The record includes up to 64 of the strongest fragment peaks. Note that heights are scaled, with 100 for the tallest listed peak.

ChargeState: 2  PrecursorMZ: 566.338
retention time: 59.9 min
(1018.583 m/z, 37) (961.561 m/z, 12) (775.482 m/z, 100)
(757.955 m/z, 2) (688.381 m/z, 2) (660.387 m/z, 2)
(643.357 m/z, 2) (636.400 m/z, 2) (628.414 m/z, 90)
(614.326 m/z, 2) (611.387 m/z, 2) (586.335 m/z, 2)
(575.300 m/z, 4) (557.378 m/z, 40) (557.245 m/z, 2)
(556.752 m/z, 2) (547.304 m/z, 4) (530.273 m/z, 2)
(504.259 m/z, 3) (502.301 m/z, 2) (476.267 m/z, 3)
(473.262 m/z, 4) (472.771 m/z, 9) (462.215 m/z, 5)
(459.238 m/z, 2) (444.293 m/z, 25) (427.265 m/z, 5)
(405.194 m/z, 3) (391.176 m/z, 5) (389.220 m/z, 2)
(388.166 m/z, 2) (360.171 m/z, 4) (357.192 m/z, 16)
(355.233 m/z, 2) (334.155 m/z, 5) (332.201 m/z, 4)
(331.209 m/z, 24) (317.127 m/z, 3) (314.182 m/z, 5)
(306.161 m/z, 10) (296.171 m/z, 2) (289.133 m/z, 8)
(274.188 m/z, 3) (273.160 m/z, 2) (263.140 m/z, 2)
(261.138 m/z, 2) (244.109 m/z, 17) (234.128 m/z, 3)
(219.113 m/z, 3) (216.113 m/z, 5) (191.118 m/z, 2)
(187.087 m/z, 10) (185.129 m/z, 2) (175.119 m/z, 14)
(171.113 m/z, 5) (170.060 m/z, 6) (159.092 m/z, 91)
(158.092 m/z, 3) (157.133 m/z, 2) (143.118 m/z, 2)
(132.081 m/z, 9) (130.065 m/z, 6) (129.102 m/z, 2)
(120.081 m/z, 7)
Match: LGWFALLGVR (prob. 0.99)
Calculated mass: 1130.6600 Da; Bonds covered: 9 of 9; Protein's organism: Homo sapiens; Measured neutral mass: 1130.661 Da; Stretches of unproven order: none
Annotated peaks:
(1018.583 m/z, 37) [y9] (961.561 m/z, 12) [y8] (775.482 m/z, 100) [y7]
(757.955 m/z, 2) [?] (688.381 m/z, 2) [b6] (660.387 m/z, 2) [a6]
(643.357 m/z, 2) [?] (636.400 m/z, 2) [?] (628.414 m/z, 90) [y6]
(614.326 m/z, 2) [?] (611.387 m/z, 2) [y6-NH3] (586.335 m/z, 2) [?]
(575.300 m/z, 4) [b5] (557.378 m/z, 40) [y5] (557.245 m/z, 2) [?]
(556.752 m/z, 2) [?] (547.304 m/z, 4) [a5] (530.273 m/z, 2) [?]
(504.259 m/z, 3) [b4] (502.301 m/z, 2) [?] (476.267 m/z, 3) [a4]
(473.262 m/z, 4) [?] (472.771 m/z, 9) [y8-NH3^2] (462.215 m/z, 5) [GWFA internal]
(459.238 m/z, 2) [?] (444.293 m/z, 25) [y4] (427.265 m/z, 5) [y4-NH3]
(405.194 m/z, 3) [WFA internal] (391.176 m/z, 5) [GWF internal] (389.220 m/z, 2) [?]
(388.166 m/z, 2) [?] (360.171 m/z, 4) [?] (357.192 m/z, 16) [b3]
(355.233 m/z, 2) [ALLG internal] (334.155 m/z, 5) [WF internal] (332.201 m/z, 4) [?]
(331.209 m/z, 24) [y3] (317.127 m/z, 3) [?] (314.182 m/z, 5) [y3-NH3]
(306.161 m/z, 10) [WF-CO internal] (296.171 m/z, 2) [?] (289.133 m/z, 8) [?]
(274.188 m/z, 3) [y2] (273.160 m/z, 2) [?] (263.140 m/z, 2) [?]
(261.138 m/z, 2) [?] (244.109 m/z, 17) [GW internal] (234.128 m/z, 3) [?]
(219.113 m/z, 3) [FA internal] (216.113 m/z, 5) [GW-CO internal] (191.118 m/z, 2) [FA-CO internal]
(187.087 m/z, 10) [?] (185.129 m/z, 2) [AL internal] (175.119 m/z, 14) [y1]
(171.113 m/z, 5) [b2] (170.060 m/z, 6) [?] (159.092 m/z, 91) [imm(W)]
(158.092 m/z, 3) [y1-NH3] (157.133 m/z, 2) [AL-CO internal] (143.118 m/z, 2) [a2]
(132.081 m/z, 9) [?] (130.065 m/z, 6) [?] (129.102 m/z, 2) [?]
(120.081 m/z, 7) [imm(F)]

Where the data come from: The analysed material came from Homo sapiens. Precursors were fragmented using HCD.